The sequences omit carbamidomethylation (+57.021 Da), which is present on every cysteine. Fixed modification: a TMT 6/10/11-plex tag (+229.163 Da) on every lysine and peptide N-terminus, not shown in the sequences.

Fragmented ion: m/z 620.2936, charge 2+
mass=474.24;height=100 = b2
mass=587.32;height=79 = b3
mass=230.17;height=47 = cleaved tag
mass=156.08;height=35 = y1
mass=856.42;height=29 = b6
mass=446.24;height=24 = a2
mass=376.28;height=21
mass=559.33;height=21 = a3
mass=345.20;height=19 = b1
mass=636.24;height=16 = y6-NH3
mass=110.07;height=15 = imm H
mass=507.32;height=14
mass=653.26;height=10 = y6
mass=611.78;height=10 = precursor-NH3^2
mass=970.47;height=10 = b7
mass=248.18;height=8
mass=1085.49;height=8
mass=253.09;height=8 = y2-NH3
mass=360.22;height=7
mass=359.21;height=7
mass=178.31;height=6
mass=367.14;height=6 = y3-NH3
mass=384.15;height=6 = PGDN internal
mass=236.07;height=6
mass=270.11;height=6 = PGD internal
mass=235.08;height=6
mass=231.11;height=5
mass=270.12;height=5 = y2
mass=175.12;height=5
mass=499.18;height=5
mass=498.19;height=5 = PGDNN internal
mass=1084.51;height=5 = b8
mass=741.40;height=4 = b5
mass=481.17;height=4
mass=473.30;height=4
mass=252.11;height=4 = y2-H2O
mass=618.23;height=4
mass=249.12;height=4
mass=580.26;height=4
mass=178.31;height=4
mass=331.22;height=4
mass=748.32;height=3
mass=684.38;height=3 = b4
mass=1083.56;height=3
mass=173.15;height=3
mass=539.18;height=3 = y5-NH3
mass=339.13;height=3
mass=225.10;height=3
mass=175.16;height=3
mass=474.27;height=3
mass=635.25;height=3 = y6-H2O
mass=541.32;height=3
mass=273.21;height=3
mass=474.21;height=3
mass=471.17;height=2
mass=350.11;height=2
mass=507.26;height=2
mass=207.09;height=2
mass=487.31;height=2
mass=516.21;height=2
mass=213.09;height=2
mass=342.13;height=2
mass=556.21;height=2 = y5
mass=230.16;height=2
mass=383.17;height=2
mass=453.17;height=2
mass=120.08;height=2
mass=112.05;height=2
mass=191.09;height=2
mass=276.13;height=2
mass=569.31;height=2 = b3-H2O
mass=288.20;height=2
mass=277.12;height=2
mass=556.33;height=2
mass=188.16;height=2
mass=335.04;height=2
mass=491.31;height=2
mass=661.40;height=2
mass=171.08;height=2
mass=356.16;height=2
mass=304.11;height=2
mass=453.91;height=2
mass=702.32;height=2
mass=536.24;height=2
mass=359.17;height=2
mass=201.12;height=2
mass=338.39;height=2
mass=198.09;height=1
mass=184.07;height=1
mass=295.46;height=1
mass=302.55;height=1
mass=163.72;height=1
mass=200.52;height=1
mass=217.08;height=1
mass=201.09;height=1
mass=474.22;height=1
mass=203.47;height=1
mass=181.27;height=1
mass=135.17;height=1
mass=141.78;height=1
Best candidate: DEIPGDNNH
ID confidence: 0.99
Alternatives: nothing close
Chemical formula: C48[13C]4H79N14[15N]O20
Monoisotopic mass: 1238.5730 Da
Backbone bonds with an ion: 8 of 8
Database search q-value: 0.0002
Organism: Mus musculus
Measured neutral mass: 1238.573 Da
Termini: one end was not made by the enzyme
Residues the ladder does not order: none

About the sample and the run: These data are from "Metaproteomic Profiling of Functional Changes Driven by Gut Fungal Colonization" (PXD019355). The sample analysed here came from Mus musculus. Sample details: material: jejunal tissue. The digesting enzyme was trypsin. Note that the data were acquired on Orbitrap Fusion Lumos with HCD fragmentation.